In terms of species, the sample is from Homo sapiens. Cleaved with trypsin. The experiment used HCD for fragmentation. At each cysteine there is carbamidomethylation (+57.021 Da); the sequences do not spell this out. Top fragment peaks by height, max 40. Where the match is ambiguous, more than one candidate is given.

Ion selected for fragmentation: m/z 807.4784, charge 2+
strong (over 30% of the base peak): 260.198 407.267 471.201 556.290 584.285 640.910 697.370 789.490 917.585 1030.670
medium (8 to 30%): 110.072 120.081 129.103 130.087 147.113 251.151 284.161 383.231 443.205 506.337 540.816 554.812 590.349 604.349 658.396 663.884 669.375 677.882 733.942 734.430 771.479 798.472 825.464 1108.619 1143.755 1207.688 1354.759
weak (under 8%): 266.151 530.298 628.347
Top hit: FGQ[+0.9840]HLIKPSVVFLK [99%]
Mods: deamidation on Q3
Elemental formula: C79H124N18O18
Calculated monoisotopic mass: 1612.9341 Da
Explained intensity: 93%
Backbone bonds with an ion: 10 of 13
Protein's organism: Homo sapiens
Fragment assignments: 147.113 is y1 | 260.198 is y2 | 407.267 is y3 | 506.337 is y4 | 789.490 is y7 | 917.585 is y8 | 1030.670 is y9 | 1143.755 is y10 | 640.910 is y11²⁺ | 733.942 is y13²⁺ | 471.201 is b4 | 584.285 is b5 | 697.370 is b6 | 825.464 is b7 | 1108.619 is b10 | 554.812 is b10²⁺ | 1207.688 is b11 | 604.349 is b11²⁺ | 1354.759 is b12 | 677.882 is b12²⁺ | 734.430 is b13²⁺ | 129.103 is y1-H2O | 130.087 is y1-NH3 | 771.479 is y7-H2O | 669.375 is b12-NH3²⁺ | 443.205 is a4 | 556.290 is a5 | 798.472 is prec-H2O²⁺ | 251.151 is int HL | 266.151 is int PSV-H2O | 284.161 is int PSV | 383.231 is int PSVV | 530.298 is int PSVVF | 110.072 is immonium H | 120.081 is immonium F